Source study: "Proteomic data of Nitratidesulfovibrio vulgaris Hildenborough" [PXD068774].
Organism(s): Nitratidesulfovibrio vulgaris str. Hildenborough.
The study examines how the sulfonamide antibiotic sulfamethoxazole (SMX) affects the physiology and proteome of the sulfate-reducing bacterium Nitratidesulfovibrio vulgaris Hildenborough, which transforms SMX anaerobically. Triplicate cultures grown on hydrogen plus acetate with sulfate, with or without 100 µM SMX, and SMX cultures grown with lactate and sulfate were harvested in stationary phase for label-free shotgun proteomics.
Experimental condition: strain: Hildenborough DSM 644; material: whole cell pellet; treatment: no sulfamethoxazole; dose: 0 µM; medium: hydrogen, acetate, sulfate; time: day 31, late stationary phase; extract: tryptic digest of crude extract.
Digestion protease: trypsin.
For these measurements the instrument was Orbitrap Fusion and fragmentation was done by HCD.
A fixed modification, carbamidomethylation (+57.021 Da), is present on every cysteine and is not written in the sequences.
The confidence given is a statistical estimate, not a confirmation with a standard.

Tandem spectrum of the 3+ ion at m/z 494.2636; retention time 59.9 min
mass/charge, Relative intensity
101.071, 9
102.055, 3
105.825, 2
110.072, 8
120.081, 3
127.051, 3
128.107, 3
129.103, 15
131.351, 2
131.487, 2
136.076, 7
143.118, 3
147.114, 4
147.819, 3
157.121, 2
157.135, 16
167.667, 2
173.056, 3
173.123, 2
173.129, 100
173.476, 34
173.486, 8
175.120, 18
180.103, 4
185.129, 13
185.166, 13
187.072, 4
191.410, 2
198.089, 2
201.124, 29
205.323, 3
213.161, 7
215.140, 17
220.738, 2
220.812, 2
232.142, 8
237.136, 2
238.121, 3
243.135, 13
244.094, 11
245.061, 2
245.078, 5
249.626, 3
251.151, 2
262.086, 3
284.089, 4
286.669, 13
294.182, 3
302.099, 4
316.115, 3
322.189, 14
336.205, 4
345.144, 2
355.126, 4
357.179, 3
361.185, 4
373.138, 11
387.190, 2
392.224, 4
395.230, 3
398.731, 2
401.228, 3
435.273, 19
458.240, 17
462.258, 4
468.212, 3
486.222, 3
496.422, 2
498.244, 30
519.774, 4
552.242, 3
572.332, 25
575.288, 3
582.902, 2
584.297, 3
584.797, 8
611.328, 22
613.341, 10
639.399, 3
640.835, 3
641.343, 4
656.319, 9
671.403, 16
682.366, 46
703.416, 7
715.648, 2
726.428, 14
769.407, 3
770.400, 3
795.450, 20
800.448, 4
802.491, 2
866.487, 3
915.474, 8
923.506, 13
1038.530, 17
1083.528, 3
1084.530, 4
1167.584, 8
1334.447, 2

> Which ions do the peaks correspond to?
175.120: y1
232.142: y2
361.185: y3
498.244: y4
249.626: y4 2+
611.328: y5
682.366: y6
795.450: y7
866.487: y8
923.506: y9
462.258: y9 2+
1038.530: y10
519.774: y10 2+
1167.584: y11
584.297: y11 2+
640.835: y12 2+
201.124: b2
575.288: y11-H2O 2+
173.129: a2
157.135: AI-CO internal
173.056: DG internal
185.129: AI internal
185.166: VI-CO internal
187.072: EG internal
213.161: VI internal
215.140: IE-CO internal
243.135: IE internal
244.094: DGA internal
245.078: ED internal
251.151: IH internal
284.089: EDG-H2O internal
302.099: EDG internal
322.189: AIH internal
357.179: DGAI internal
373.138: EDGA internal
435.273: IAIH internal
102.055: Imm-E
110.072: Imm-H
641.343: y12 2+ M+1

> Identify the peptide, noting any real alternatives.
1. TVIEDGAIAIHEGR - confident

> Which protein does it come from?
5-methylthioadenosine/S-adenosylhomocysteine deaminase (mtaD, Q72B14), residues 22 to 35.

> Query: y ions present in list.
y1, y2, y3, y4, y5, y6, y7, y8, y9, y10, y11 and y12.